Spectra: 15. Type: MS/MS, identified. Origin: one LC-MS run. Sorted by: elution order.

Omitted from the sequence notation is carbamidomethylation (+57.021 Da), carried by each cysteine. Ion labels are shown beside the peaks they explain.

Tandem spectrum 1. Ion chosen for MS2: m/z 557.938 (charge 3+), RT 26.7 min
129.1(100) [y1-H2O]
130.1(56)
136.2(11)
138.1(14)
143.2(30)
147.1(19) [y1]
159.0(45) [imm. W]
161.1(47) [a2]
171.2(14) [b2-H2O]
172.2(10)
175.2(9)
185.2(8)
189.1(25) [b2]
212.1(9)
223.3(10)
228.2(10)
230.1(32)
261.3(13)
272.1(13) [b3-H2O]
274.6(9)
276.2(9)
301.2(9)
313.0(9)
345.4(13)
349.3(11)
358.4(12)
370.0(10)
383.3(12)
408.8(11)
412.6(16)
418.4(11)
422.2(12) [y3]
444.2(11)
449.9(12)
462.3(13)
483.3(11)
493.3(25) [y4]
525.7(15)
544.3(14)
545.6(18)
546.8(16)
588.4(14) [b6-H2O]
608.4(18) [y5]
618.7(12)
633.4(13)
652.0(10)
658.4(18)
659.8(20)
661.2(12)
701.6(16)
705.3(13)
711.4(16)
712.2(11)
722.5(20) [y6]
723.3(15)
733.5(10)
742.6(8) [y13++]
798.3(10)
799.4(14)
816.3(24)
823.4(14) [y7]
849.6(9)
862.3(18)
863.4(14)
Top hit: STTKTSWGTNDAM[Oxidation]KK (99%)

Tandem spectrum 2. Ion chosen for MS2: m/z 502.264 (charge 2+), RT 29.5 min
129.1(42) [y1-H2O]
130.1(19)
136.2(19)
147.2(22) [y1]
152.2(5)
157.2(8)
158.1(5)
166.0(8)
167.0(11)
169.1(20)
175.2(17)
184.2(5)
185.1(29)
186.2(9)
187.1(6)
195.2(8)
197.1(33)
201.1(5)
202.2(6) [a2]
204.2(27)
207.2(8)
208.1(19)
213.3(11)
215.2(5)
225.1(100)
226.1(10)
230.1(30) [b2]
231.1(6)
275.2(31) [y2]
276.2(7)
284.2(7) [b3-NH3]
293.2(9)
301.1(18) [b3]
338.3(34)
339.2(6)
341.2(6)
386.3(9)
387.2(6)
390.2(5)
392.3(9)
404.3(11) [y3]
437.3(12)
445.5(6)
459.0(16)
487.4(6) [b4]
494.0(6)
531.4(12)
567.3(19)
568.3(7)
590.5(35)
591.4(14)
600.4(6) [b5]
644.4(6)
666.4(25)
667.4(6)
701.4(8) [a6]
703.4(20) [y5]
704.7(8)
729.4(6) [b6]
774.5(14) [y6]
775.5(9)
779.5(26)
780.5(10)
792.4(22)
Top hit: TQAWIEQK (99%)

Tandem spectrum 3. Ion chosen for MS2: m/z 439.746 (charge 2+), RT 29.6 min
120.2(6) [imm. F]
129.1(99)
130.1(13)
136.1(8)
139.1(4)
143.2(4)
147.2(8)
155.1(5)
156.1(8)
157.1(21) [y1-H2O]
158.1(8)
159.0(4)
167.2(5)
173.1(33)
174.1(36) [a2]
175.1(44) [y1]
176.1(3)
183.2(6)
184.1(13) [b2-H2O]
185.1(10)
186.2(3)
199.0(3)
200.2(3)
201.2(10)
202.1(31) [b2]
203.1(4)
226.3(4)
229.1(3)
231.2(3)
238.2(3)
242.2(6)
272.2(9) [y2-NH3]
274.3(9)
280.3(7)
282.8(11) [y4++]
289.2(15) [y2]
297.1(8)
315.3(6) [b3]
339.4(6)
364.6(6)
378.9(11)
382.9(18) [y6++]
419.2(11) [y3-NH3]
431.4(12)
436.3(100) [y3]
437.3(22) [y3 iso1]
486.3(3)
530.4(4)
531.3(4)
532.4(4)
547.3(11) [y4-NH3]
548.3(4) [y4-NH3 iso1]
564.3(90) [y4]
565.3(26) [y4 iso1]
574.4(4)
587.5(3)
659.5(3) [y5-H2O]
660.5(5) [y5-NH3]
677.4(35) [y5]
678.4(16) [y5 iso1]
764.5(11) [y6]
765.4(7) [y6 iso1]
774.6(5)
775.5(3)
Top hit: NSLKFNR (99%)

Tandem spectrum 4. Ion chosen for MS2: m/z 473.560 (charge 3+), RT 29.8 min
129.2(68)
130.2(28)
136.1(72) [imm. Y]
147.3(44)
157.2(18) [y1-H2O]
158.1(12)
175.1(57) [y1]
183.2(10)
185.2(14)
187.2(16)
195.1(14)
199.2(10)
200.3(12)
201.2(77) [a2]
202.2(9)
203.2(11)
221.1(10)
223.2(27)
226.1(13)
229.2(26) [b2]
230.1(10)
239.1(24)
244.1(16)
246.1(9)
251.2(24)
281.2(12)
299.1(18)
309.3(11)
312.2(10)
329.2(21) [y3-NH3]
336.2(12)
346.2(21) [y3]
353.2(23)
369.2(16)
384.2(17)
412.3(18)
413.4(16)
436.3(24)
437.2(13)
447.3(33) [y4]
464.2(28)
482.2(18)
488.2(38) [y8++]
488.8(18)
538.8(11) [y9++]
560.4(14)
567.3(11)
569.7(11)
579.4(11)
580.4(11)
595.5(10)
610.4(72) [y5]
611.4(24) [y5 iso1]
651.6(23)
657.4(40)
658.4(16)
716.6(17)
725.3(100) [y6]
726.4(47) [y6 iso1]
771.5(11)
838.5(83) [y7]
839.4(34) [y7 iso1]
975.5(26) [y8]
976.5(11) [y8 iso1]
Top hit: VENTHIDYTGNR (99%)

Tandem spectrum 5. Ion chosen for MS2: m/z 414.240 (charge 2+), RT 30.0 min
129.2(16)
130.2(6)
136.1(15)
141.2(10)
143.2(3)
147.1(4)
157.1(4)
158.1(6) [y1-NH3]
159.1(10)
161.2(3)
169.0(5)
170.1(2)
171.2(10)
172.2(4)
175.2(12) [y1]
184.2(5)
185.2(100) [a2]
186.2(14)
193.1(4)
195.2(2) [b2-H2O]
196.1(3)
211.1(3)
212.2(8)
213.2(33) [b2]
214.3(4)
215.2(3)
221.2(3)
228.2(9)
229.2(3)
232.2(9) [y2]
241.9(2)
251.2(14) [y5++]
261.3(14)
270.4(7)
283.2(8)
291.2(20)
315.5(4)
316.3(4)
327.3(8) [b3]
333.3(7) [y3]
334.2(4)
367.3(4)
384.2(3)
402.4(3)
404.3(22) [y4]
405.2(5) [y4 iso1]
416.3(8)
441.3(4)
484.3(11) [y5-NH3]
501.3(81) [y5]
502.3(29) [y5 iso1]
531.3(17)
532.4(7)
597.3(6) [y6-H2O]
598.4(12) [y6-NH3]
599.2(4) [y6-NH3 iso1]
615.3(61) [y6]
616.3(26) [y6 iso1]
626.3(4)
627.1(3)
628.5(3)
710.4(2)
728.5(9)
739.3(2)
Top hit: IVNPATGR (99%)

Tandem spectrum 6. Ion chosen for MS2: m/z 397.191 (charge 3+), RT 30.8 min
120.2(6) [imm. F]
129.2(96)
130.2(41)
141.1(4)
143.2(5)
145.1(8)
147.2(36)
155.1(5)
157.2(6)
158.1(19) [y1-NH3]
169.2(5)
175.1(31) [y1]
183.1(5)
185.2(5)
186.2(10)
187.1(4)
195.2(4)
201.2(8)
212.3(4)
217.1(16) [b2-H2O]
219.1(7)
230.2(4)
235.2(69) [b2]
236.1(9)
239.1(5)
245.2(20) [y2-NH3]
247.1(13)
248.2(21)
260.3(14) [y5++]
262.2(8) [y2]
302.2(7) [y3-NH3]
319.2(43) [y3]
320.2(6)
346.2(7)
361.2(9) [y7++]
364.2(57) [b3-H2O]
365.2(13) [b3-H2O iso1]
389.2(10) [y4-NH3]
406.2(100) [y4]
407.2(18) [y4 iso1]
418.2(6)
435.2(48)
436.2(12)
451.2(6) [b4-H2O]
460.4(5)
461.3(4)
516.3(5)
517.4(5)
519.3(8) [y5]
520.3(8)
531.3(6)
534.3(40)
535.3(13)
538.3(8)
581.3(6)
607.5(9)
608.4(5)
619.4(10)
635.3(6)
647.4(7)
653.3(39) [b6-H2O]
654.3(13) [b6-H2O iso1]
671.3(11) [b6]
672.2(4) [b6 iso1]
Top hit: HPFSSDISGSR (99%)

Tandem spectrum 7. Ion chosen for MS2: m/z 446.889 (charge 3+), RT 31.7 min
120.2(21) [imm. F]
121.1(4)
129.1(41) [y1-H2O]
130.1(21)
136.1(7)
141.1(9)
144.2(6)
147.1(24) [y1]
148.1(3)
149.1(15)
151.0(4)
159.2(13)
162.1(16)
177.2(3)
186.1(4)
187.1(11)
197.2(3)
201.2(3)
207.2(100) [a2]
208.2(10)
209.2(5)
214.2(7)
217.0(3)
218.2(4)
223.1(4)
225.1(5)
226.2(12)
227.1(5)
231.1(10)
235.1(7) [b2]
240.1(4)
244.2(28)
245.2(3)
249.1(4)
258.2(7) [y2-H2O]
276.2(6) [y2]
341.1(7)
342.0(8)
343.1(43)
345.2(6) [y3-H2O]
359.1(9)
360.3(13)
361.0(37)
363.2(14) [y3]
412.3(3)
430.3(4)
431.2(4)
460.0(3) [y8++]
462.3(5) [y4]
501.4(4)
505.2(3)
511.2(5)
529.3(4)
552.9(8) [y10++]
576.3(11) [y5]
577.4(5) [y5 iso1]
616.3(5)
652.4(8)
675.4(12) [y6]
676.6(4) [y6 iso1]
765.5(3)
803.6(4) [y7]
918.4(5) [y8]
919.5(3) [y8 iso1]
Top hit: SFGEDKVNVSEK (99%)

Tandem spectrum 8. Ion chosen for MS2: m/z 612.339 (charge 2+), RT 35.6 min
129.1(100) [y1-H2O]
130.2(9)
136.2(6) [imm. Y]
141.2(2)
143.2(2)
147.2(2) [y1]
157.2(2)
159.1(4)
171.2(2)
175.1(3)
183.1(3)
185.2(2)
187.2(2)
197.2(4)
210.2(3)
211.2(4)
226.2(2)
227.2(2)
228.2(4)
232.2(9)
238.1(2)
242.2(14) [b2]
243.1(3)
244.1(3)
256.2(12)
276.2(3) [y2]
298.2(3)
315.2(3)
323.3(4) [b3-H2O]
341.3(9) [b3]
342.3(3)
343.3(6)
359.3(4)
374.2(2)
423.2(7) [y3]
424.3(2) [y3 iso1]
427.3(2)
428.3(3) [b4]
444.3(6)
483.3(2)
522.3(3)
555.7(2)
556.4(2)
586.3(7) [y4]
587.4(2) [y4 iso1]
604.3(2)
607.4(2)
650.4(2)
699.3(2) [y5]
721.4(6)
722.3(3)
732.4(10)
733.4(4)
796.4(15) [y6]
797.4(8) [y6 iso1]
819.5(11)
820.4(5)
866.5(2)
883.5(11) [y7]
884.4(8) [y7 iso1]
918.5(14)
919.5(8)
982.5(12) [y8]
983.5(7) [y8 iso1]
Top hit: IKVSPLYM[Oxidation]EK (99%)

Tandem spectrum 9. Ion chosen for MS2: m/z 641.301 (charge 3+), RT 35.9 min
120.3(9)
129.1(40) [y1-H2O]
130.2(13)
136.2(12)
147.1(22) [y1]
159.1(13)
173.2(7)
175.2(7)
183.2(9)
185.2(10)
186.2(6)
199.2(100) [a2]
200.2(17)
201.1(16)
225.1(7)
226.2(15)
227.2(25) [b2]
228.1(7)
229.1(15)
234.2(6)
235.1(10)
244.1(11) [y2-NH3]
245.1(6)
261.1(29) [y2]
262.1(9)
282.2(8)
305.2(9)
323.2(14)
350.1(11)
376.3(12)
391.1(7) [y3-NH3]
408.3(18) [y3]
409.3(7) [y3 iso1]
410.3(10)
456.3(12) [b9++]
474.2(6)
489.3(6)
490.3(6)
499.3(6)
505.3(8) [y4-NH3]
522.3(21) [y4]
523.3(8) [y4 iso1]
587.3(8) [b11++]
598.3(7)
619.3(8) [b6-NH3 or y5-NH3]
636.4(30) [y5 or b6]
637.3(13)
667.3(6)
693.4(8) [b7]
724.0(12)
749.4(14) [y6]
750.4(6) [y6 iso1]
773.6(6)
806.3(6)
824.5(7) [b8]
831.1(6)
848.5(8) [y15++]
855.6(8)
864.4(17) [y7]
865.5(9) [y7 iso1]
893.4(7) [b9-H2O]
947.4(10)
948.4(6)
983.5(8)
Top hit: IIANHSGMSM[Oxidation]DINNFNK (98%)

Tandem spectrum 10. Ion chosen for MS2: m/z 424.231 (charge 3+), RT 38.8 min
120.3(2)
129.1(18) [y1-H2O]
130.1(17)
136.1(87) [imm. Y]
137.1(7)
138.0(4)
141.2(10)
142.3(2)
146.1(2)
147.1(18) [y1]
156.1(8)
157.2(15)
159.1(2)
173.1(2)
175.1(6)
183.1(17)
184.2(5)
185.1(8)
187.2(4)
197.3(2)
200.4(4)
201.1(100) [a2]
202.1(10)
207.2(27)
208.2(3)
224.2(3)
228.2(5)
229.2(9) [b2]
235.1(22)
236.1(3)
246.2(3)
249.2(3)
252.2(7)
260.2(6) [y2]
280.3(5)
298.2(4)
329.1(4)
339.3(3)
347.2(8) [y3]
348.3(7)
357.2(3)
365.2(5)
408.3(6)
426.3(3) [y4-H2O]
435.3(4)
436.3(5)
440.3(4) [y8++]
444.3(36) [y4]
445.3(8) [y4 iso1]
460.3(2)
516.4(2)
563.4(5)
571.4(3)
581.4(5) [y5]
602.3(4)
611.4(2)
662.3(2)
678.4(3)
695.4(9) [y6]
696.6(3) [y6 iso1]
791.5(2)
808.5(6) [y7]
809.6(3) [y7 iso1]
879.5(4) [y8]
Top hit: DLYALNHPSLK (99%)

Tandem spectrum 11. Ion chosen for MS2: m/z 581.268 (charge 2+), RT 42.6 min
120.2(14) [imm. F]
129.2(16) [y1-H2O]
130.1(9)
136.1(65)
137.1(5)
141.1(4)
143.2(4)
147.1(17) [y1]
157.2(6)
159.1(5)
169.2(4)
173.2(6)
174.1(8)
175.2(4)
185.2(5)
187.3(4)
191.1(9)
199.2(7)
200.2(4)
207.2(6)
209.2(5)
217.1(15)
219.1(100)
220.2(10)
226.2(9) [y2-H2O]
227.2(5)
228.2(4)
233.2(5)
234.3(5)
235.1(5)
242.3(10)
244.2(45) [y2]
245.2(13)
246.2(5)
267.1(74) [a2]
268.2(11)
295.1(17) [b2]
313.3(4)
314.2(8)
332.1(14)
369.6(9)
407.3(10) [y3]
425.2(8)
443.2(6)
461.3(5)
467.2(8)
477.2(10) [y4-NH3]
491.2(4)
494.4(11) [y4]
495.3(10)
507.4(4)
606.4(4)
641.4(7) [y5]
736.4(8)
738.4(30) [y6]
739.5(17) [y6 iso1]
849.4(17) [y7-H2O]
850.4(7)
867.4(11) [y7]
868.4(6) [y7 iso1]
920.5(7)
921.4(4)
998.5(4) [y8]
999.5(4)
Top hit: YMEPFSYPK (99%)

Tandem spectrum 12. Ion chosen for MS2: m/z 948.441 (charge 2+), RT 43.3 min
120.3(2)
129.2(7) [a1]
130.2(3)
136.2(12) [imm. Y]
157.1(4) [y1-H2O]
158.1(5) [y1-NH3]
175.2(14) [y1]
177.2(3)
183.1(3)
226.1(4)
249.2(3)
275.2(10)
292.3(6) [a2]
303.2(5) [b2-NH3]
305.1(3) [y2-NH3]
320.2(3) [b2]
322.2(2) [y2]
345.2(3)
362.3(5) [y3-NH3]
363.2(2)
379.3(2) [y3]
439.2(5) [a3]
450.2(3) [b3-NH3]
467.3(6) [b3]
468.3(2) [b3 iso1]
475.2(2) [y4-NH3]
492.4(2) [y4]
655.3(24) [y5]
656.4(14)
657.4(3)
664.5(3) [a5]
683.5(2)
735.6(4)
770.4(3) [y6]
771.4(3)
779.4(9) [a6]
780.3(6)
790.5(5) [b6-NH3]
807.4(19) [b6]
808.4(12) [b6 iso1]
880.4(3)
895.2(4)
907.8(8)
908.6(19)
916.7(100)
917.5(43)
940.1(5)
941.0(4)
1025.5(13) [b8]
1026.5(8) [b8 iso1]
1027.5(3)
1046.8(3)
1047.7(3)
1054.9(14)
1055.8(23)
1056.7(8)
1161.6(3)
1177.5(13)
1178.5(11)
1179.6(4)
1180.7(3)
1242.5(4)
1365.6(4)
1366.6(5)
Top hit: RYFPQDM[Oxidation]ATDYIGFR (99%)

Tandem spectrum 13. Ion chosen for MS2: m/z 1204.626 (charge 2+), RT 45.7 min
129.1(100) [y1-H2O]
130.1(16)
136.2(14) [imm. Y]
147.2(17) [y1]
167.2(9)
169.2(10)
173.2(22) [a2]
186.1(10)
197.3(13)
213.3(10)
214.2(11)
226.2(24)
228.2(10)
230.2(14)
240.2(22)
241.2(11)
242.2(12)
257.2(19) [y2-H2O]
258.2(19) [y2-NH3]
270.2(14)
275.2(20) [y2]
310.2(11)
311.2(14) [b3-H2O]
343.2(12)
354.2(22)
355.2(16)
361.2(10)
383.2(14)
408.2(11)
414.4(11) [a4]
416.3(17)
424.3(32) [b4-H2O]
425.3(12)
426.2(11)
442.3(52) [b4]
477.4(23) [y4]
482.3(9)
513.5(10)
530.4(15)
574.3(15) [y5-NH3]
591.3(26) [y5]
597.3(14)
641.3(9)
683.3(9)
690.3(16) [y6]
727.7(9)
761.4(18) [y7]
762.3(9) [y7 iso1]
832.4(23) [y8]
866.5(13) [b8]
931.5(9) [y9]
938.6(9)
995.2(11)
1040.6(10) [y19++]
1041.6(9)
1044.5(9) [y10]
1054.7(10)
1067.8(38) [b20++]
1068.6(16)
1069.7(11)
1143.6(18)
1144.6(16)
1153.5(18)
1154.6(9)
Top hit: SIKLPQQAGDYYLVAAVNSDQK (99%)

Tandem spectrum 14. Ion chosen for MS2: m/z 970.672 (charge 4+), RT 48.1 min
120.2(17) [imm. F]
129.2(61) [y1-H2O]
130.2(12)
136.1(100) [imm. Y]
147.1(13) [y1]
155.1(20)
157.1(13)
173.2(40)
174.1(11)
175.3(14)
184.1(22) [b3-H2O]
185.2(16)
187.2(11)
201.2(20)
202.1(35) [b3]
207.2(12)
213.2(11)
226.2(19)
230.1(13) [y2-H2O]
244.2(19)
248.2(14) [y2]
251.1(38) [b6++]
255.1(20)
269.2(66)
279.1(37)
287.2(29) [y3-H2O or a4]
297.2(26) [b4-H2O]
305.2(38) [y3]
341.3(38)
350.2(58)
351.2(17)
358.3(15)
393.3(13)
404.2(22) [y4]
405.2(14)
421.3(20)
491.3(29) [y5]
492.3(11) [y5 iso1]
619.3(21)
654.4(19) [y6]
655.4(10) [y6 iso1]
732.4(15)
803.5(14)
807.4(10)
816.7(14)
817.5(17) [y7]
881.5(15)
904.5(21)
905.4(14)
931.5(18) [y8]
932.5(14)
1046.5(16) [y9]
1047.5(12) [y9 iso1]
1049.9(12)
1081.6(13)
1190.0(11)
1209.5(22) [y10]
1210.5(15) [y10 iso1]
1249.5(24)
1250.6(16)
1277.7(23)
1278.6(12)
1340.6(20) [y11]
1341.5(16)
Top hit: GGSIADYAFNDSDPEKMTAYDKYMYDNYYSVGTK (90%)

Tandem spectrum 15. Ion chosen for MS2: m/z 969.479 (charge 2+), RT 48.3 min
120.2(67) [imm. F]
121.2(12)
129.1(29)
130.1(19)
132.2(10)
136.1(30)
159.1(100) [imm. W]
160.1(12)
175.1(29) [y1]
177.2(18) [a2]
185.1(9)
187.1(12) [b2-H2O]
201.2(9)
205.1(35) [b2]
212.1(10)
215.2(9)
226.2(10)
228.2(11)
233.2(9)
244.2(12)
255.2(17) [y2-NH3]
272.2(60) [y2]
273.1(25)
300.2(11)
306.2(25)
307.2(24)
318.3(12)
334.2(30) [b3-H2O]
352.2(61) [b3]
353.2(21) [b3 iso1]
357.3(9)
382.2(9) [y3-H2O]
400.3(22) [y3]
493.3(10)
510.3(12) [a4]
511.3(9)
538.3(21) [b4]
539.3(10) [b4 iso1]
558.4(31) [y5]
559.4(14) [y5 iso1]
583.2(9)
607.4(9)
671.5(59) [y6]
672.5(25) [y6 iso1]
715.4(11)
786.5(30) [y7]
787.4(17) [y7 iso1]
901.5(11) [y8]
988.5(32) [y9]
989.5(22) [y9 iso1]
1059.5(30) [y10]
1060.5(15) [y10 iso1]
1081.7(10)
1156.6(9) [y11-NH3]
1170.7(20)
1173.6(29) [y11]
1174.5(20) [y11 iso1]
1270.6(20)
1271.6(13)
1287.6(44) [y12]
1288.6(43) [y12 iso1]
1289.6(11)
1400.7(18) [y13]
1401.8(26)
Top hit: GFFWLNNASDDIGTKPR (99%)

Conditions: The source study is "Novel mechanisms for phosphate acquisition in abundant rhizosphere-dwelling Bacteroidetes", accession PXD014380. The analysed material came from Flavobacterium sp. 316. The study asks how rhizosphere Flavobacterium acquire phosphorus. The model strain Flavobacterium johnsoniae DSM2064 was grown in triplicate cultures in minimal medium with replete or deplete phosphate, and proteins were analysed by label-free shotgun proteomics. Sample conditions: strain: DSM2064 (UW101); treatment: phosphate deplete; dose: 50 µM KH2PO4; medium: Minimal A medium with glucose. The sample was digested using trypsin. Which instrument? Orbitrap Fusion ETD. The fragment scans are low resolution (about ±0.5 m/z).